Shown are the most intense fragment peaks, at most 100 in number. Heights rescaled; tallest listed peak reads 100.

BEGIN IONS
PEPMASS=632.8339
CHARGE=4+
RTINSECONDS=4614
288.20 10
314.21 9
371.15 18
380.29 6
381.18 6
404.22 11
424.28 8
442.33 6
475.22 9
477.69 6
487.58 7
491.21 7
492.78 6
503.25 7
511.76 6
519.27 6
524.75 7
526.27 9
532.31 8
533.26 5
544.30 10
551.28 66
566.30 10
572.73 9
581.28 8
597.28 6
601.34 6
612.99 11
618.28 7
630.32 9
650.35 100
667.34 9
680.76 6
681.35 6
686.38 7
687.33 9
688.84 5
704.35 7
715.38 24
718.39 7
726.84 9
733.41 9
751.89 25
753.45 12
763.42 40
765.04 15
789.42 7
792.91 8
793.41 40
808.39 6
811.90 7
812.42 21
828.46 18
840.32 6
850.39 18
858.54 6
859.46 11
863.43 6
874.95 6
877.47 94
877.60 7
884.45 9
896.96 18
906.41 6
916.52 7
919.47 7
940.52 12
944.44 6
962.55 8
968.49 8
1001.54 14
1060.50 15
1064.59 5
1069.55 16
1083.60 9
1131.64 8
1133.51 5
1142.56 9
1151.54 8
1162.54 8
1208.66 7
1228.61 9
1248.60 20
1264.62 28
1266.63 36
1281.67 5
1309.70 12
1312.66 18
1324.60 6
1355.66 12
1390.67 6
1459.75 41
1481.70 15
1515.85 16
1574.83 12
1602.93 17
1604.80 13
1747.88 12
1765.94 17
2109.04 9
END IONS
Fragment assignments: b3 314.21 | y4 404.22 | y5 551.28 | y6 650.35 | b7 753.45 | y7 763.42 | b15-H2O^2 792.91 | b15-NH3^2 793.41 | b16-NH3^2 874.95 | b8 916.52 | b10 1131.64 | y10 1142.56 | b16-H2O 1747.88
Proposed sequence: VITKPDVYKSPASDTYIVFGEAK
How sure: probable, 90%
Formula: C117H182N26O36
Matched intensity: 24%
Bond coverage: 9 of 22
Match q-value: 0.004
Specificity: one end was not made by the enzyme
Stretches of unproven order: V1-T3, K4-V7, K9-S10, P11-S13, D14-Y16, G20-K23

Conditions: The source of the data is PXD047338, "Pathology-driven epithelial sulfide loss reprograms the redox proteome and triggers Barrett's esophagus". The specimen is from Homo sapiens. Experimental condition: material: esophageal biopsy. The protein sample was treated with trypsin for digestion. MS instrument: timsTOF Pro 2.